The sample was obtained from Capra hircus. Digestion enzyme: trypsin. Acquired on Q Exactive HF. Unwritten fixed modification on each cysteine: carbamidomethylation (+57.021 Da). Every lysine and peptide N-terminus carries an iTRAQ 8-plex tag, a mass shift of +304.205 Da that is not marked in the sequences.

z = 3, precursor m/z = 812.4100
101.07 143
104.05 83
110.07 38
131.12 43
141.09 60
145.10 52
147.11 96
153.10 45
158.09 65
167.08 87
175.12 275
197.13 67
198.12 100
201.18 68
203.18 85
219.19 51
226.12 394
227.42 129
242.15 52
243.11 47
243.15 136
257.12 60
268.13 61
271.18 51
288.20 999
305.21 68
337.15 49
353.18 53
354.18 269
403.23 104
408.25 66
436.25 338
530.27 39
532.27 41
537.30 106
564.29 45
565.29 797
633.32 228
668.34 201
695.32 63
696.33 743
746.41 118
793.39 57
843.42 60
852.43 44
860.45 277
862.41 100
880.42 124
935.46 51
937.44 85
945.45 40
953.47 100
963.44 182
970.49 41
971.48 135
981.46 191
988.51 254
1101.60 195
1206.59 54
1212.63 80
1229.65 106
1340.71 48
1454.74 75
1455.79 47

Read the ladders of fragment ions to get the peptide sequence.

Given a precursor m/z of 812.4100 and a charge of 3+, the neutral mass equals 2434.208 Da.

Stepping through the y ions from the C-terminus, beginning from water plus a proton (19.018):
y1 175.12: +156.10 = R
y2 288.20: +113.08 = L/I
y3 403.23: +115.03 = D
y4 532.27: +129.04 = E
y5 633.32: +101.05 = T
y6 746.41: +113.09 = L/I
y7 860.45: +114.04 = N
y8 988.51: +128.06 = Q
y9 1101.60: +113.09 = L/I
y10 1229.65: +128.05 = Q
Going from the last y ion to the whole peptide (MH+): 1205.57 = a stretch that the mass alone does not identify

The b-ion series, read from the N-terminus, with a start of 1.007 (one proton):
b1 436.25: +435.24 = M with the terminal +304.21
b2 565.29: +129.04 = E
b3 696.33: +131.04 = M
b4 793.39: +97.06 = P
b5 880.42: +87.03 = S
b6 981.46: +101.04 = T
b8 1206.59: +225.13 = a gap that may be P + Q (this step gives no order)

Putting the steps together: MEMPST[gap 225.13]QLQNLTEDLR. This is not a full sequence. Read L as L or I.

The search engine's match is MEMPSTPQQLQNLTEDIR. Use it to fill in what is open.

- PQ: calculated 225.111, observed 225.13
Whole peptide: calculated 2434.214 Da, measured 2434.208.

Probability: 0.99
Ions assigned:
Imm-Q: 101.07
Imm-M: 104.05
y1-NH3: 158.09
y1: 175.12
int. PQ-CO: 198.12
int. PQ: 226.12
int. QL: 242.15
int. QQ: 257.12
y2-NH3: 271.18
y2: 288.20
int. PQQ: 354.18
y3: 403.23
a1: 408.25
b1: 436.25
y4: 532.27
a2: 537.30
b2: 565.29
y5: 633.32
a3: 668.34
b3: 696.33
y6: 746.41
b4: 793.39
y7-NH3: 843.42
a5: 852.43
y7: 860.45
b5-H2O: 862.41
b5: 880.42
a6: 953.47
b6-H2O: 963.44
y8-H2O: 970.49
y8-NH3: 971.48
b6: 981.46
y8: 988.51
y9: 1101.60
b8: 1206.59
y10-NH3: 1212.63
y10: 1229.65
y11-NH3: 1340.71
y12: 1454.74